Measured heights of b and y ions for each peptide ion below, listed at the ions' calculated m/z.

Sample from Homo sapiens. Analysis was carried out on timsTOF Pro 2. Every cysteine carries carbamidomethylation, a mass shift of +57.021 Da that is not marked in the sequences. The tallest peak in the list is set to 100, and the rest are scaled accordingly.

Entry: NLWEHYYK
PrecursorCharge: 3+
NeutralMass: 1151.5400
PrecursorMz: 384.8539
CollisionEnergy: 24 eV
peaks:
  - [305.653, 87, "y4++"]
  - [310.176, 41, "y2"]
  - [370.174, 100, "y5++"]
  - [463.214, 98, "y6++"]
  - [473.239, 39, "y3"]
  - [610.298, 20, "y4"]
  - [739.341, 94, "y5"]
  - [925.420, 37, "y6"]

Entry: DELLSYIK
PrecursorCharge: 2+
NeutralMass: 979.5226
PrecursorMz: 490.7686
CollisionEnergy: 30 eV
peaks:
  - [245.077, 50, "b2"]
  - [260.197, 55, "y2"]
  - [358.161, 54, "b3"]
  - [423.260, 49, "y3"]
  - [510.292, 100, "y4"]
  - [623.376, 70, "y5"]
  - [736.460, 71, "y6"]
  - [865.503, 32, "y7"]

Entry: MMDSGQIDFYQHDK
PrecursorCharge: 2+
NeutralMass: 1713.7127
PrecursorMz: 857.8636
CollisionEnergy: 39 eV
peaks:
  - [262.140, 71, "y2"]
  - [378.115, 33, "b3"]
  - [399.199, 40, "y3"]
  - [465.147, 13, "b4"]
  - [522.169, 27, "b5"]
  - [527.257, 56, "y4"]
  - [650.227, 15, "b6"]
  - [690.321, 37, "y5"]
  - [837.389, 28, "y6"]
  - [878.338, 47, "b8"]
  - [952.416, 100, "y7"]
  - [1065.500, 13, "y8"]
  - [1337.612, 33, "y11"]

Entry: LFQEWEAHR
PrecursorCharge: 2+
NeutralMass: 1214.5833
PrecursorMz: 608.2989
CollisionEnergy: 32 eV
peaks:
  - [261.160, 7, "b2"]
  - [312.178, 29, "y2"]
  - [383.215, 86, "y3"]
  - [389.218, 32, "b3"]
  - [512.258, 36, "y4"]
  - [518.261, 31, "b4"]
  - [698.337, 100, "y5"]
  - [704.340, 36, "b5"]
  - [827.379, 73, "y6"]
  - [833.383, 51, "b6"]
  - [955.438, 47, "y7"]
  - [1102.506, 26, "y8"]